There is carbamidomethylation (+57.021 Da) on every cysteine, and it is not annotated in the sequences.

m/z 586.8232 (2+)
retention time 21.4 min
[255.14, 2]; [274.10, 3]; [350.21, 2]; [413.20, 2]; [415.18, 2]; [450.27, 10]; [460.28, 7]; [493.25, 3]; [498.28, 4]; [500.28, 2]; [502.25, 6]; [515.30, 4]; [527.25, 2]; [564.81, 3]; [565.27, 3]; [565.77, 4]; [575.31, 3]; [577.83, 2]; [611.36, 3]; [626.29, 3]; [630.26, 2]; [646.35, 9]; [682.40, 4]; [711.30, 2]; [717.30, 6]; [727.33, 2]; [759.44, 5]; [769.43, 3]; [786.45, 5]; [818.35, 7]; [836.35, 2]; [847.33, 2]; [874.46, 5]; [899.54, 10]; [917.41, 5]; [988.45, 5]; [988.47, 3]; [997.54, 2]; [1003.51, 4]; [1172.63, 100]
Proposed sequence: TGDLSALPSRR, 90%
PTMs: none | Theoretical neutral mass: 1171.6309 Da | Precursor mass error: +0.8 ppm | Cleavages seen: 4 of 10 | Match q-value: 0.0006 | Protein: FeS assembly protein SufD (sufD, A0A0H3C7S9) | Protein positions: 9-19 | Species: Caulobacter vibrioides
Annotation:
ion	m/z
precursor	1172.63
y8(2+)	450.27
y8	899.54
y7	786.45
y4-NH3	498.28
y6-NH3	682.40
y4	515.30
y5-NH3	611.36
y7-NH3	769.43
b3	274.10
precursor-H2O(2+)	577.83
y9-NH3	997.54
y6(2+)	350.21
b6-H2O	527.25
Probably mixed in: GIEDLADGQKK (2+), giving y4 460.28, y5 575.31, y6 646.35, y8 874.46

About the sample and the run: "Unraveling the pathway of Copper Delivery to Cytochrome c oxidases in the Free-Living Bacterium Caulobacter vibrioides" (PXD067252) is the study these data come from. Source organism: Caulobacter vibrioides NA1000. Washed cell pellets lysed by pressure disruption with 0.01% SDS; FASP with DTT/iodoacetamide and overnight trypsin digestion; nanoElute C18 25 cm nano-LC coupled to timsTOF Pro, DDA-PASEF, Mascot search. Experimental condition: strain: NA1000; material: whole cells. Digestion of the proteins employed trypsin. Mass spectrometer used: timsTOF Pro.